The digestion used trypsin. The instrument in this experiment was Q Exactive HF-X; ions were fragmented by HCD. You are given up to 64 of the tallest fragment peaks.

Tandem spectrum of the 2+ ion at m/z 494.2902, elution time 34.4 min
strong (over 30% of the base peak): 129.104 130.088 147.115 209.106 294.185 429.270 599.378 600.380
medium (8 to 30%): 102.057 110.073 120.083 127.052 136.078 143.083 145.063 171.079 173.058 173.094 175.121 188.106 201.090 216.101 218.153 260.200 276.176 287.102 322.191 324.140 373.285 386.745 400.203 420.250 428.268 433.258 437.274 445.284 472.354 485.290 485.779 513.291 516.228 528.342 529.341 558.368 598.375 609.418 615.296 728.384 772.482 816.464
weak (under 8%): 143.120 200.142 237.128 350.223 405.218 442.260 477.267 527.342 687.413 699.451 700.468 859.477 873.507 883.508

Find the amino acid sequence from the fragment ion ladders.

In neutral form, the 2+ precursor at m/z 494.2902 has a mass of 986.566 Da.

y ladder as read from the C-terminus, with water plus a proton (19.018) as the base:
y1 147.115: +128.097 = K
y2 260.200: +113.085 = L/I
y3 373.285: +113.085 = L/I
y4 472.354: +99.069 = V
y5 609.418: +137.064 = H
y6 772.482: +163.064 = Y
End of the y ladder to MH+: 215.09 = maybe N + T, or Q + S; order not shown

Start at 1.007 (a proton) and follow the b series from the N-terminus:
b2 216.101: +215.094 = maybe N + T, or Q + S; order not shown
b4 516.228: +300.127 = maybe H + Y, or N + W; order not shown
b5 615.296: +99.068 = V
b6 728.384: +113.088 = L/I
The whole peptide (MH+ - H2O) lies 241.18 above the last b ion, matching maybe K + L/I; order not shown

These singly charged ions give only part of the sequence: [215.094]YHVLLK. Read L as L or I.

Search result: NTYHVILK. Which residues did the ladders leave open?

215.094 = NT (calculated 215.091)
Peptide mass: 986.555 Da (calculated).

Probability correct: 0.99
Explained peaks:
147.115: y1 +K
260.200: y2 +L
373.285: y3 +I
472.354: y4 +V
609.418: y5 +H
772.482: y6 +Y
386.745: y6 2+
216.101: b2 +NT
516.228: b4 +YH
615.296: b5 +V
728.384: b6 +I
129.104: y1-H2O
130.088: y1-NH3
428.268: y7-H2O 2+
188.106: a2
485.290: p-H2O 2+
485.779: p-NH3 2+
350.223: internal HVI
400.203: internal YHV
513.291: internal YHVI
110.073: imm(H)
136.078: imm(Y)